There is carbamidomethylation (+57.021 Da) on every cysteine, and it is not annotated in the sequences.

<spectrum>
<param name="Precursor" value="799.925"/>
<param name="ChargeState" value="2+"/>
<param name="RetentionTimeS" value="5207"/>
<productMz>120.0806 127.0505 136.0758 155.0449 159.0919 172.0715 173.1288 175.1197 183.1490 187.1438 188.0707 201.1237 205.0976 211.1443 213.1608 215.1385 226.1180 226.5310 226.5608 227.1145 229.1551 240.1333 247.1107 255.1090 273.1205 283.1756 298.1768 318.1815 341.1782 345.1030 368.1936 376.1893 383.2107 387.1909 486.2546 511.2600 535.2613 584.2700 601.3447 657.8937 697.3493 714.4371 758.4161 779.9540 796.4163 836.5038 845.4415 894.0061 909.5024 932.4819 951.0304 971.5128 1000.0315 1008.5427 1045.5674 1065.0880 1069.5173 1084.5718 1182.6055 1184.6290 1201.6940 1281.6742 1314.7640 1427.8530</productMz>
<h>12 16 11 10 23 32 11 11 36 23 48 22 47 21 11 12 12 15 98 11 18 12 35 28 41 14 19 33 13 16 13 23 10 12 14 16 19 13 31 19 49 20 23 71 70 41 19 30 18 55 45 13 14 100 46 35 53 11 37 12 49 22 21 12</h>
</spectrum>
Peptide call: VGSLEPGKDADIVIW
Conf.: 90%
Modifications: none
Chemical formula: C73H115N17O23
Monoisotopic mass: 1597.8352 Da
Matched intensity: 15%
Bonds covered: 5 of 14
Source protein: Amidohydrolase (CBS1_09760, A0ABX5QU55)
Species: Fervidobacterium changbaicum
What each peak is: 159.0919 imm(W) | 205.0976 y1 | 226.1180 b3-H2O | 318.1815 y2 | 486.2546 b5 | 535.2613 b11++ | 1069.5173 b11 | 1182.6055 b12 | 1281.6742 b13

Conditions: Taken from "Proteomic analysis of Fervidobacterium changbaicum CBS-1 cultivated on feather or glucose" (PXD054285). Taxonomy: Fervidobacterium changbaicum. The digest was prepared with trypsin. Which instrument? Orbitrap Exploris 480.